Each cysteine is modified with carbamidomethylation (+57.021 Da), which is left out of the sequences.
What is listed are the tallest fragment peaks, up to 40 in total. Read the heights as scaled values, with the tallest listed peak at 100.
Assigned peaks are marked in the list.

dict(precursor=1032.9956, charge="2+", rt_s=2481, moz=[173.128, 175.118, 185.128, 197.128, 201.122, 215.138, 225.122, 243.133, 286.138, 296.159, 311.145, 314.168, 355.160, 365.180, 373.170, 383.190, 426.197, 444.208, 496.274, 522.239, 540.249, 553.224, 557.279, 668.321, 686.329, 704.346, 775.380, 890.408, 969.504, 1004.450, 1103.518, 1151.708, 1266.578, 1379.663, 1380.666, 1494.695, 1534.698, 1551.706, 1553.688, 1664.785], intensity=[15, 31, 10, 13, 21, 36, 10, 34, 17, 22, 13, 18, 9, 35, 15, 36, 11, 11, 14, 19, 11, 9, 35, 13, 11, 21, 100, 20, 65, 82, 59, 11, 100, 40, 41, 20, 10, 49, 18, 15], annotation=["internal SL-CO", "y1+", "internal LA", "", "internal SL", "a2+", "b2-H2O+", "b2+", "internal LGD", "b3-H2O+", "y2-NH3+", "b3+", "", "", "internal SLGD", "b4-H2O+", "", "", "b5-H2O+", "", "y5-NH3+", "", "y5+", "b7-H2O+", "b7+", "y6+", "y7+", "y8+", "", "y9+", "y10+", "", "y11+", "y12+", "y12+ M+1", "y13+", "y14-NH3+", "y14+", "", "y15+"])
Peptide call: ELASLGDIYVNDAFGTAH[+15.9949]R (likely)
Neutral mass: 2063.977 Da

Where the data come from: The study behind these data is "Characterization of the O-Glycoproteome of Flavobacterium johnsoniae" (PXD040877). Origin (species): Flavobacterium johnsoniae UW101. Sample details: strain: UW101; material: soluble fraction; extract: SDS-PAGE gel bands, trypsin digest. Digestion enzyme: trypsin. MS used: Orbitrap Fusion Lumos.